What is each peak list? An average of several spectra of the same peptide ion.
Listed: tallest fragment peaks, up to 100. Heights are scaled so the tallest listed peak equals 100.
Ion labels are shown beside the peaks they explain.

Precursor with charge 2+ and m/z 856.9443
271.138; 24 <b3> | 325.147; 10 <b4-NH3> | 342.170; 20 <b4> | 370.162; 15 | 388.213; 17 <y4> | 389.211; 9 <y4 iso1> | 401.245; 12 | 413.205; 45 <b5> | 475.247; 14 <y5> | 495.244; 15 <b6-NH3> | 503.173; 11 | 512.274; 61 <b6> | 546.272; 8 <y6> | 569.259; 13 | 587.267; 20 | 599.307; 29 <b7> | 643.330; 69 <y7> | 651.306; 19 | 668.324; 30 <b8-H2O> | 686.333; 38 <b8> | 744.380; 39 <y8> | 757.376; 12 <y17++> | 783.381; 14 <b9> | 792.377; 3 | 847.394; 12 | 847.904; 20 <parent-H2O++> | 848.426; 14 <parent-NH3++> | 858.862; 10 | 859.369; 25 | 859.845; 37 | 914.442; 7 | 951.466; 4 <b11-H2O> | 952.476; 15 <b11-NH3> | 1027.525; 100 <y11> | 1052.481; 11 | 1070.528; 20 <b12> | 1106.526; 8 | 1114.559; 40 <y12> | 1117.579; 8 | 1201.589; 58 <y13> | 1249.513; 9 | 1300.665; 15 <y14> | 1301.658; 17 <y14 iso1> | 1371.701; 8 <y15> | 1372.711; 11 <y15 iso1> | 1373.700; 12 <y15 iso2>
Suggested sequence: AQAAAVSSPSVTPASPSGK
Certainty: confident, 99%
Formula: C72H121N21O27; Calculated mass: 1711.8741 Da

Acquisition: Sample organism: Zea mays. Fragmentation = CID.